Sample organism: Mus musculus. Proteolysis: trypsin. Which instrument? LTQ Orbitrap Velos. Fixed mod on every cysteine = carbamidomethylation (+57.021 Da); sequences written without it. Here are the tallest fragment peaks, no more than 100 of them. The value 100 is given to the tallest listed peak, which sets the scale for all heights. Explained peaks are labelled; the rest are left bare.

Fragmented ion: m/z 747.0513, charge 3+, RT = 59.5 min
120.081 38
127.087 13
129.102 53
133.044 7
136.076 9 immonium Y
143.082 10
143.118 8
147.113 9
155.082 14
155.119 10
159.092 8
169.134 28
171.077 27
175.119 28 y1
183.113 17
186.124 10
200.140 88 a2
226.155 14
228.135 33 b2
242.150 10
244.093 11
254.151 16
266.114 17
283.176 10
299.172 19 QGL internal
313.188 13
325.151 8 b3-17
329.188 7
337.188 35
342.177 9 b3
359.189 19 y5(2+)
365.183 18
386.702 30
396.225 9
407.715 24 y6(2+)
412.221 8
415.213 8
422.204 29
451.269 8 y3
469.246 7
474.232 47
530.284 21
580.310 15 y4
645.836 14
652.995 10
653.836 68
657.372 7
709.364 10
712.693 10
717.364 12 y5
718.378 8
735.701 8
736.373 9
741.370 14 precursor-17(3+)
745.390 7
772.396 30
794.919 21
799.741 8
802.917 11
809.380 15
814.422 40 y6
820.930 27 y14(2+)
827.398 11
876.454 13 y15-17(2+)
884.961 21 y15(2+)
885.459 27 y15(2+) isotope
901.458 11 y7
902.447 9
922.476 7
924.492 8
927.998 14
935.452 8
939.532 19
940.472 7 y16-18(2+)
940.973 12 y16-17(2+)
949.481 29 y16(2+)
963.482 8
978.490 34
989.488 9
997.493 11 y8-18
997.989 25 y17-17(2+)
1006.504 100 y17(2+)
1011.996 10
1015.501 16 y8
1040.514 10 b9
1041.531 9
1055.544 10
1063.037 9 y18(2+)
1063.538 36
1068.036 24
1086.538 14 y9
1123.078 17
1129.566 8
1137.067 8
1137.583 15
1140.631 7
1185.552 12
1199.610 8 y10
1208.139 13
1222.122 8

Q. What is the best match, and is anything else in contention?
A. {"NLNEQGLRDIANSPHELYR": "probable, 90%"}

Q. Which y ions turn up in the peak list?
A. y1, y3, y4, y5, y6, y7, y8, y9, y10, y14, y15, y16, y17 and y18.

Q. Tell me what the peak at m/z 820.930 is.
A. m/z 820.930 is due to y14(2+), that is, the last 14 residues (GLRDIANSPHELYR), charge 2+.

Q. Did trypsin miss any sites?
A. Missed sites: 1, after R8.